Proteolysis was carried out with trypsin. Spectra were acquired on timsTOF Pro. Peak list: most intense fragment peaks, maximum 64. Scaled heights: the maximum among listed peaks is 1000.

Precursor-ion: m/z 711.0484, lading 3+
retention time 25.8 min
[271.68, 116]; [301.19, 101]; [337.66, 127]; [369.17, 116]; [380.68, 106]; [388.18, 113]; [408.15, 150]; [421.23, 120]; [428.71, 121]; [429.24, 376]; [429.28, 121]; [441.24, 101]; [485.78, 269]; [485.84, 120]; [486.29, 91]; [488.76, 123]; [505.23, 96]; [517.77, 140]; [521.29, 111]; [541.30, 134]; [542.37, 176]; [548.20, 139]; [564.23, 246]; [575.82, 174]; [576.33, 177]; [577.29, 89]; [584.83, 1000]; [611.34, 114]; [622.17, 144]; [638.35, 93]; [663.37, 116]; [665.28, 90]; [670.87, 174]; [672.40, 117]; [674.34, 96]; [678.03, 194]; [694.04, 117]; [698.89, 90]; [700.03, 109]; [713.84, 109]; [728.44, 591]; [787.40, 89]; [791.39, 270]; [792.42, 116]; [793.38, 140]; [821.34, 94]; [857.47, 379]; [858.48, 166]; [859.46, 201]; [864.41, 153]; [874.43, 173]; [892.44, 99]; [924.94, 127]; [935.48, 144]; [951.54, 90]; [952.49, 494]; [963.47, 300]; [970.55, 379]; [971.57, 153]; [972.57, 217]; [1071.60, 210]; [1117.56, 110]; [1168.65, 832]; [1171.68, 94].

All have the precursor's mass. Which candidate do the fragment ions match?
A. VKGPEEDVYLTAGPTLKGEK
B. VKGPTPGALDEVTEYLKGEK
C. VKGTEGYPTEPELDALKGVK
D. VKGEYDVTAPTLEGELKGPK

D, i.e. VKGEYDVTAPTLEGELKGPK. b and y ions that find a matching peak: 1 for A, 1 for B, 3 for C and 19 for D.

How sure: very high, 99%
Peak labels: 271.68 (y(5)(2+)), 301.19 (y(3)), 337.66 (b(6)-H2O(2+)), 429.24 (y(8)(2+)), 429.28 (y(4)), 485.78 (y(9)(2+)), 542.37 (y(5)), 575.82 (y(11)-H2O(2+)), 577.29 (b(5)), 584.83 (y(11)(2+)), 611.34 (y(12)-H2O(2+)), 670.87 (y(13)(2+)), 678.03 (y(19)(3+)), 728.44 (y(7)), 791.39 (b(7)), 857.47 (y(8)), 859.46 (y(16)(2+)), 874.43 (b(8)-H2O), 892.44 (b(8)), 935.48 (b(18)-H2O(2+)), 952.49 (y(18)(2+)), 963.47 (b(9)), 970.55 (y(9)), 1071.60 (y(10)), 1168.65 (y(11))